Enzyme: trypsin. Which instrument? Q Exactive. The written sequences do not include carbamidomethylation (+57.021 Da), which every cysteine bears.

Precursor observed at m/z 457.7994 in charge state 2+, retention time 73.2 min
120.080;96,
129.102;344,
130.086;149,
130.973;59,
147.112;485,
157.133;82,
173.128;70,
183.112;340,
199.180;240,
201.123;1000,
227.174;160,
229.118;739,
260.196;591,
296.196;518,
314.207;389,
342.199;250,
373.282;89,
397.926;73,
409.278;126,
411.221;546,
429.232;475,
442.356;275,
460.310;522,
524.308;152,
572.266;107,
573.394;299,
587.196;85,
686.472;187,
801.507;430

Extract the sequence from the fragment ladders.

Precursor neutral mass is 913.584 Da (m/z 457.7994, charge state 2+).

y ladder (C-terminus first), start = water + proton (19.018):
y1 147.112: +128.094 = K
y2 260.196: +113.084 = L/I
y3 373.282: +113.086 = L/I
y4 460.310: +87.028 = S
y5 573.394: +113.084 = L/I
y6 686.472: +113.078 = L/I
y7 801.507: +115.035 = D
Whole peptide (MH+) minus the last y ion: 113.08 = L/I

b ions in order from the N-terminus, measured from a proton (1.007):
b2 229.118: +228.111 = a gap, perhaps D + L/I, or E + V, or M + P
b3 342.199: +113.081 = L/I

Sequence matched: IDLISLLK (theoretical mass 913.585 Da). Note that the steps do not separate L from I.

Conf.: 99%
Ions assigned: 201.12 is a2, 229.12 is b2, 260.20 is y2, 460.31 is y4, 147.11 is y1, 429.23 is internal DLIS, 801.51 is y7, 314.21 is a3, 129.10 is y1-H2O, 573.39 is y5, 342.20 is b3, 199.18 is internal LI-CO, 686.47 is y6, 227.17 is internal LI, 524.31 is b5-H2O, 130.09 is y1-NH3, 373.28 is y3